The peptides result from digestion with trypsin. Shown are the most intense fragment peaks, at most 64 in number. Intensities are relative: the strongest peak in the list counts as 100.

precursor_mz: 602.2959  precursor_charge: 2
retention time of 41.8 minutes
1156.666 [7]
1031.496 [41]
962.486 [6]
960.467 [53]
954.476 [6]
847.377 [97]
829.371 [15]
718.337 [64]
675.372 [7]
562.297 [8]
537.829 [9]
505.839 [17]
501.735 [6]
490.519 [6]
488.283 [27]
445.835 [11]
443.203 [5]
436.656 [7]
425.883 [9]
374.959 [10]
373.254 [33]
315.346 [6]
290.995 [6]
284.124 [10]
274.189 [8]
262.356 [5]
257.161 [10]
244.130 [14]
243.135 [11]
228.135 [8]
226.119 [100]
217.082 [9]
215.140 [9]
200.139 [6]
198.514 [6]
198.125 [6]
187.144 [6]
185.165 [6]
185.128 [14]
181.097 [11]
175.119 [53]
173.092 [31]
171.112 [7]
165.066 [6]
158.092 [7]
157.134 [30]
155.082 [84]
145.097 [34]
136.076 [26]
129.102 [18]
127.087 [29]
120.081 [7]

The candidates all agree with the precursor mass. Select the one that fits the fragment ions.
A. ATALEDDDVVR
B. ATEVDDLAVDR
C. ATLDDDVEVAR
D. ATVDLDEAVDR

Answer: A
The matched b and y ions number 10 for A, 3 for B, 3 for C and 3 for D.

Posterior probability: 99%
Fragment ions:
175.119 → y1
274.189 → y2
373.254 → y3
488.283 → y4
718.337 → y6
847.377 → y7
960.467 → y8
1031.496 → y9
173.092 → b2
244.130 → b3
158.092 → y1-NH3
257.161 → y2-NH3
829.371 → y7-H2O
155.082 → b2-H2O
226.119 → b3-H2O
145.097 → a2
157.134 → int. AL-CO
185.128 → int. AL
215.140 → int. LE-CO
243.135 → int. LE